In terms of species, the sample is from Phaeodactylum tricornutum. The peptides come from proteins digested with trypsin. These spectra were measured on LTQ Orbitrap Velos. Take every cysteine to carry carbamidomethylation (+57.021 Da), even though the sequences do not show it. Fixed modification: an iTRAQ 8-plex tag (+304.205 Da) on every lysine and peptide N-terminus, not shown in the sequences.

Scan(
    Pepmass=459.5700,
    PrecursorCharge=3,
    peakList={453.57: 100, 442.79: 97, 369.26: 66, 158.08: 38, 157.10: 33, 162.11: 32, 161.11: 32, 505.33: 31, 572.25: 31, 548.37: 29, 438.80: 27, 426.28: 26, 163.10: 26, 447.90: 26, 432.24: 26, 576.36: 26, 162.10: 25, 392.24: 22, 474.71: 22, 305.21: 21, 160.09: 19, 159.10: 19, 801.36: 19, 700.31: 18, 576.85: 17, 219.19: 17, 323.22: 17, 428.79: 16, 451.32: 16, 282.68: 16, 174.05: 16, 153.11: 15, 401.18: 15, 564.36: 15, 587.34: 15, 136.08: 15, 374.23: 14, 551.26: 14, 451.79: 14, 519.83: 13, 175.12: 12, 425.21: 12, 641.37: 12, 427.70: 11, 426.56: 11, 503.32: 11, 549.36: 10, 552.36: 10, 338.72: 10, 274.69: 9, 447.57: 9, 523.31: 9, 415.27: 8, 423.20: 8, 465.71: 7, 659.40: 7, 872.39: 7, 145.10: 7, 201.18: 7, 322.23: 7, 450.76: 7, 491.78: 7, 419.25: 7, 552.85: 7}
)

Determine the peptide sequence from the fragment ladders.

The uncharged mass of the precursor at m/z 459.5700 (3+) is 1375.688 Da.

y series read C-terminus first; origin at water plus a proton (19.018):
y1 175.12: +156.10 = R
y3 425.21: +250.09 = possibly S + Y (order not shown)
y4 572.25: +147.04 = M(+15.99)
y5 700.31: +128.06 = Q
y6 801.36: +101.05 = T
y7 872.39: +71.03 = A
The gap from the last y ion to the whole peptide (MH+) is 504.31, which corresponds to possibly L/I + S, or T + V, after taking off the terminal +304.21 (order not shown)

b series, N-terminal residue first, counted from a proton (1.007):
b1 392.24: +391.23 = S with the terminal +304.21
b2 505.33: +113.09 = L/I
b3 576.36: +71.03 = A

Reading, N- to C-terminus: SLATQM[+15.9949][gap 250.09]R (unresolved stretches are given as masses). Each L may be isoleucine.

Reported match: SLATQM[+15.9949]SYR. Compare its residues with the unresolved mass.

250.09: SY, 250.095 by calculation
The whole peptide comes to 1375.707 Da, against 1375.688 measured.

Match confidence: 90%
Peak assignments: 175.12 is y1, 425.21 is y3, 572.25 is y4, 700.31 is y5, 801.36 is y6, 401.18 is y6^2+, 872.39 is y7, 392.24 is b1, 505.33 is b2, 576.36 is b3, 427.70 is y7-H2O^2+, 659.40 is b4-H2O, 548.37 is a3, 453.57 is parent-H2O^3+, 136.08 is Y immonium, 305.21 is cleaved tag